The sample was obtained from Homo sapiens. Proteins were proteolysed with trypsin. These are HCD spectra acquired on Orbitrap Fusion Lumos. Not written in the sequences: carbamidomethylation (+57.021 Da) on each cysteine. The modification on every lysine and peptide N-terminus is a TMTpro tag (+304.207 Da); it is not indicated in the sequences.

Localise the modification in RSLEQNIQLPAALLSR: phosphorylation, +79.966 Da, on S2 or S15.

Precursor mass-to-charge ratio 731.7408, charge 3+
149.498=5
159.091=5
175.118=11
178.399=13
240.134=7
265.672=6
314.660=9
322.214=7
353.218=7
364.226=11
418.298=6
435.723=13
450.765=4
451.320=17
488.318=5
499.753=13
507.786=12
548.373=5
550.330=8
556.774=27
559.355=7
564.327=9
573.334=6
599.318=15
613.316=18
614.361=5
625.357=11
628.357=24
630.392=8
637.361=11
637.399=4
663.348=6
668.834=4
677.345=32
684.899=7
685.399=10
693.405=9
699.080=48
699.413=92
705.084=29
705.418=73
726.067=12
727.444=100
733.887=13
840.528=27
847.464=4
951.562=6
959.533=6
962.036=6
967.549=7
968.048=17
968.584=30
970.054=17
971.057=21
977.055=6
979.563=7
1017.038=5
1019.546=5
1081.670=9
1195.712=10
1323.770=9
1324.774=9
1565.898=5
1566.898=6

The evidence from b8 2+ at 677.345, y7 at 727.444 and y9 at 968.584 fits S2 and not S15. The position is S2, as in RS(ph)LEQNIQLPAALLSR.

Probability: 99%
Peak labels: 727.444 (y7); 699.413 (precursor-H3PO4 3+ 13C); 699.080 (precursor-H3PO4 3+); 677.345 (b8 2+); 968.584 (y9); 840.528 (y8); 556.774 (b6 2+); 628.357 (b8-H3PO4 2+); 613.316 (b7 2+); 499.753 (b5 2+); 435.723 (b4 2+); 733.887 (b9 2+); 726.067 (precursor-NH3 3+); 507.786 (b6-H3PO4 2+); 175.118 (y1); 364.226 (y7 2+); 1195.712 (y11); 685.399 (b9-H3PO4 2+ 13C); 1324.774 (y12 13C); 314.660 (b2 2+); 1081.670 (y10); 1323.770 (y12); 564.327 (b7-H3PO4 2+); 630.392 (y6); 353.218 (int. LPAA); 684.899 (b9-H3PO4 2+); 559.355 (y5); 322.214 (b3-H3PO4 2+); 240.134 (int. PAA); 951.562 (y9-NH3); 265.672 (b2-H3PO4 2+); 1566.898 (y14 13C); 488.318 (y4); 1565.898 (y14); 668.834 (b8-NH3 2+); 450.765 (b5-H3PO4 2+)